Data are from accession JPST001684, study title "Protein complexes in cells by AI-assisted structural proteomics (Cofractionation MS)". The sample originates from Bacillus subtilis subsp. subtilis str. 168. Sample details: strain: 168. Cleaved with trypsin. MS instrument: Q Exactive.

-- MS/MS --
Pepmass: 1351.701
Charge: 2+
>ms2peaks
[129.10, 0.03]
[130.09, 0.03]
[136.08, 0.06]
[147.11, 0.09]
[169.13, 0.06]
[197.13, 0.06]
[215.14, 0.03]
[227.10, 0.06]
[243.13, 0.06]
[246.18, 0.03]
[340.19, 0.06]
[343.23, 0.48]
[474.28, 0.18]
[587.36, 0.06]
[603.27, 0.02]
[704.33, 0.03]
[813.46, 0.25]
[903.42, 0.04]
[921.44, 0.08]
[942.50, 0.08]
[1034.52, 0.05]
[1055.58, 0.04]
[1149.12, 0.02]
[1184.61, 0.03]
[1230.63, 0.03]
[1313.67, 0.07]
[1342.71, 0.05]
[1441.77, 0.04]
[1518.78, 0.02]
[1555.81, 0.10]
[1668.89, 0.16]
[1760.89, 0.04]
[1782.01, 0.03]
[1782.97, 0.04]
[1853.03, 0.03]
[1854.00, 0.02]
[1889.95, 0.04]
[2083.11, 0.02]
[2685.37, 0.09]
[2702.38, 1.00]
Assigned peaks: 147.11 y1 +K, 246.18 y2 +V, 343.23 y3 +P, 474.28 y4 +M, 587.36 y5 +I, 813.46 y7 +PE, 942.50 y8 +E, 1055.58 y9 +I, 1313.67 y11 +EE, 1441.77 y12 +K, 1555.81 y13 +N, 1668.89 y14 +L, 243.13 b2 +EL, 921.44 b8, 1034.52 b9 +I, 1518.78 b13, 1889.95 b16 +EIE, 129.10 y1-18, 130.09 y1-17, 603.27 b5-18, 704.33 b6-18, 903.42 b8-18, 215.14 a2, 1342.71 parent-18^2+, 2702.38 parent, 169.13 internal PV-28, 197.13 internal PV, 227.10 internal EP, 340.19 internal IEP, 136.08 Imm-Y
Sequence: ELYSQTQAILNKEEIEPEIMPVK
Confidence: 99%
Also possible: nothing close
Chemical formula: C120H196N28O40S | Calculated mass: 2701.3884 Da | Intensity explained: 90% | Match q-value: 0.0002 | Protein's organism: Bacillus subtilis